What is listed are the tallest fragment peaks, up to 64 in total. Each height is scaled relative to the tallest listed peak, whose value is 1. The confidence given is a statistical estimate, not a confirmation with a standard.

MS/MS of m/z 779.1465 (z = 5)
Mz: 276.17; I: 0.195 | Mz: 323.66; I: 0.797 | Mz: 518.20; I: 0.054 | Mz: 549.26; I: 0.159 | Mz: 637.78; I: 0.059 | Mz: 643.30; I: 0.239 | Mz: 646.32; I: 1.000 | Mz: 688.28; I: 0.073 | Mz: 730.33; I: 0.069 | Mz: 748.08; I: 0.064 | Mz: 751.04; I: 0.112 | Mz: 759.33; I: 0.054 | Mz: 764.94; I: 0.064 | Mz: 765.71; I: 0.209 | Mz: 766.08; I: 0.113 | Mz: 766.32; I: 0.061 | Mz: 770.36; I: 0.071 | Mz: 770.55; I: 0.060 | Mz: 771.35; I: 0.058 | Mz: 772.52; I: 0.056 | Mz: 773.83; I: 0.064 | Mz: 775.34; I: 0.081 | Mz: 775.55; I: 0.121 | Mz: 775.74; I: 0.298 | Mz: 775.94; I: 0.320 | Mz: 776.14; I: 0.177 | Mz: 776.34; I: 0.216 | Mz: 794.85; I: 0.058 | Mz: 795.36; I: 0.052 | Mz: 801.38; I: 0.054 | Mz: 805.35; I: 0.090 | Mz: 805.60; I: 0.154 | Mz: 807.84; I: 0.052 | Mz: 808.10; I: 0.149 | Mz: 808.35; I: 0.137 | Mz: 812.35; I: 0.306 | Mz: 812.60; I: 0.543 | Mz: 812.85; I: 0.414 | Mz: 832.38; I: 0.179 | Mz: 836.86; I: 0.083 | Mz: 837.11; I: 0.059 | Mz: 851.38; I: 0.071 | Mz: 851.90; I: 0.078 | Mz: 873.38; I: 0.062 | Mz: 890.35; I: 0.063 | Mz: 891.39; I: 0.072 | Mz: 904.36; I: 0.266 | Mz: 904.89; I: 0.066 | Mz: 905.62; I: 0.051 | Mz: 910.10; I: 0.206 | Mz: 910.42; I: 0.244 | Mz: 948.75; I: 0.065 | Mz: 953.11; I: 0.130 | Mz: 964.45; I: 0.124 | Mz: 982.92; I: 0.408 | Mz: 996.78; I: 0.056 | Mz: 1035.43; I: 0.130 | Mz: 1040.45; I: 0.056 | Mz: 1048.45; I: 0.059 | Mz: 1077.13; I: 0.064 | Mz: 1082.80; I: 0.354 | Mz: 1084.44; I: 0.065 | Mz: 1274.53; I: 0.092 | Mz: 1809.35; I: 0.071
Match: SEREGESEMEGGSEREGKPEIEGKPESEGEPGSETR
Probability correct: 90%
Elemental formula: C154H247N47O69S; Theoretical neutral mass: 3890.6984 Da; Intensity explained: 60%; Cleavages seen: 15 of 35; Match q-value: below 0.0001; Source protein: Transcription elongation factor A protein-like 4 (TCEAL4, Q96EI5); Protein positions: 76-111; Species: Homo sapiens
Fragment annotation: y2 = 276.17, y6++ = 323.66, b9++ = 518.20, y5 = 549.26, y12++ = 637.78, y18+++ = 643.30, y6 = 646.32, b6 = 688.28, y14++ = 730.33, parent-H2O^5 = 775.55, parent-NH3^5 = 775.74, parent-NH3^5 M+1 = 775.94, parent-NH3^5 M+2 = 776.14, parent-NH3^5 M+3 = 776.34, y15++ = 794.85, y8 = 832.38, y16++ = 851.38, b24+++ = 873.38, b16++ = 890.35, b8 = 904.36, y26+++ = 910.10, b26+++ = 948.75, y27+++ = 953.11, y18++ = 964.45, b18++ = 982.92, y28+++ = 996.78, y10 = 1048.45, b30+++ = 1082.80, y12 = 1274.53

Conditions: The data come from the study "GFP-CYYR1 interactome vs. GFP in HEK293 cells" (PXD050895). The sample was prepared from Homo sapiens. Recorded for this sample: strain: HEK293; material: cell lysate; extract: GFP-Trap affinity pull-down. The protease used was trypsin. Tandem mass spectra were obtained on Q Exactive HF-X by means of HCD fragmentation.